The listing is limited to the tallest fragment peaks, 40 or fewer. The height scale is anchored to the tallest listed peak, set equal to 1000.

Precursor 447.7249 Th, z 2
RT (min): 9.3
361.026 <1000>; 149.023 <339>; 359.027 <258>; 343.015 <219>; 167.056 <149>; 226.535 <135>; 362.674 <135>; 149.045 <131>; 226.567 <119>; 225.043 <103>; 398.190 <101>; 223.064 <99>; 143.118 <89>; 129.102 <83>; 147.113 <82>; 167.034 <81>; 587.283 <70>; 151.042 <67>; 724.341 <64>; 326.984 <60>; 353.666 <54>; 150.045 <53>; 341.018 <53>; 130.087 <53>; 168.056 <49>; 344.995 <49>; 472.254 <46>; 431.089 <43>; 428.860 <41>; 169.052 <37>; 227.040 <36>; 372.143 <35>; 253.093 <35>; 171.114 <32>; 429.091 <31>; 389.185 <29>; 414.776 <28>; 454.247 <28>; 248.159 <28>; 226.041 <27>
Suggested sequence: VAHDHSTK
Certainty: high
Runners-up: none
Theoretical neutral mass: 893.4355 Da
Precursor mass error: -0.3 ppm
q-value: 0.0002
Source protein: Piwi domain-containing protein (FOMPIDRAFT_1026619, S8DHV9)
Location: 202-209
Measured neutral mass: 893.435 Da
Annotated peaks: 129.10 -> y1-18; 130.09 -> y1-17; 143.12 -> a2; 147.11 -> y1; 171.11 -> b2; 248.16 -> y2; 353.67 -> y6-18^2; 362.67 -> y6^2; 389.19 -> y7-18^2; 398.19 -> y7^2; 454.25 -> y4-18; 472.25 -> y4; 587.28 -> y5; 724.34 -> y6

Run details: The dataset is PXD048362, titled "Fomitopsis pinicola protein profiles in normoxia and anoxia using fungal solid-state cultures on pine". Species of origin: Fomitopsis pinicola. The protein sample was treated with trypsin for digestion. Measured on Orbitrap Exploris 480.